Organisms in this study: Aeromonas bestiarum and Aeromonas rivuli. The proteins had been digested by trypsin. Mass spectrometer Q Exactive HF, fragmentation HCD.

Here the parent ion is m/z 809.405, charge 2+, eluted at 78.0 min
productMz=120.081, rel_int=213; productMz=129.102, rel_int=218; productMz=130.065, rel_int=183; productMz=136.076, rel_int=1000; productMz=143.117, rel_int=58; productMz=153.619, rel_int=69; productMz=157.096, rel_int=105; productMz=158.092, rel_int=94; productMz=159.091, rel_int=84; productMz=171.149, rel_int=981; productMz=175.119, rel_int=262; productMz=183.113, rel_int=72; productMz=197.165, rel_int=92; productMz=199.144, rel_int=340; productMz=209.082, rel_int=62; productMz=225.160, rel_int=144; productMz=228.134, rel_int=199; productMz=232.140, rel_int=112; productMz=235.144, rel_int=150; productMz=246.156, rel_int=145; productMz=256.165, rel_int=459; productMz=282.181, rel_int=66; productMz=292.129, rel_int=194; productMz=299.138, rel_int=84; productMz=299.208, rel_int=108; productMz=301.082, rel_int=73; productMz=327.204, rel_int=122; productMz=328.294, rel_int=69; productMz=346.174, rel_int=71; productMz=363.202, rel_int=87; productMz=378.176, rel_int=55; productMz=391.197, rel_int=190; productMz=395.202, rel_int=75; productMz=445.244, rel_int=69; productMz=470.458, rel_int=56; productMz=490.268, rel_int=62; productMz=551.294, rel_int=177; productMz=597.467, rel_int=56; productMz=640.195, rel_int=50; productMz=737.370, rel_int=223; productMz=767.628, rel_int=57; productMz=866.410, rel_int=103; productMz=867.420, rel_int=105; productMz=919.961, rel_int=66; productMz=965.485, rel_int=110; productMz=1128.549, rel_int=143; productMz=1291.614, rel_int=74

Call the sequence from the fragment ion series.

Precursor m/z 809.405 at 2+ works out to 1616.795 Da neutral mass.

The y ions, taken from the C-terminus, build up from water plus a proton (19.018):
y1 175.119: +156.101 = R
y2 232.140: +57.021 = G
y3 395.202: +163.062 = Y
y(n) 551.294: +156.092 = tentatively R, or G + V, order unknown
y(n) 737.370: +186.076 = W
y(n) 866.410: +129.040 = E
y(n) 965.485: +99.075 = V
y(n) 1128.549: +163.064 = Y
y(n) 1291.614: +163.065 = Y
Delta mass, final y ion to intact peptide (MH+): 326.19 = residues not identified by this step

b ladder, read from the N-terminal end, beginning with a proton (1.007):
b2 199.144: +198.137 = maybe V + V
b3 256.165: +57.021 = G
b4 327.204: +71.039 = A
b5 490.268: +163.064 = Y

Reading, N- to C-terminus: [198.137]GAYYVEW[156.092]YGR (unresolved stretches are given as masses).

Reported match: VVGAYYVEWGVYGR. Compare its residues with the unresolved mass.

198.137 Da is VV, whose residues add up to 198.137.
156.092 Da is GV, whose residues add up to 156.090.
Peptide mass: 1616.799 Da (calculated).

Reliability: 0.99
Fragment annotation: 129.10 VG-CO internal, 136.08 imm. Y, 157.10 VG internal, 158.09 y(1)-NH3, 159.09 imm. W, 171.15 a(2), 175.12 y(1), 199.14 b(2), 228.13 VGA internal, 232.14 y(2), 256.17 b(3), 292.13 GAY internal, 299.21 a(4), 327.20 b(4), 378.18 y(3)-NH3, 391.20 VGAY internal, 395.20 y(3), 490.27 b(5), 551.29 y(5), 737.37 y(6), 866.41 y(7), 867.42 y(7) M+1, 965.49 y(8), 1128.55 y(9), 1291.61 y(10)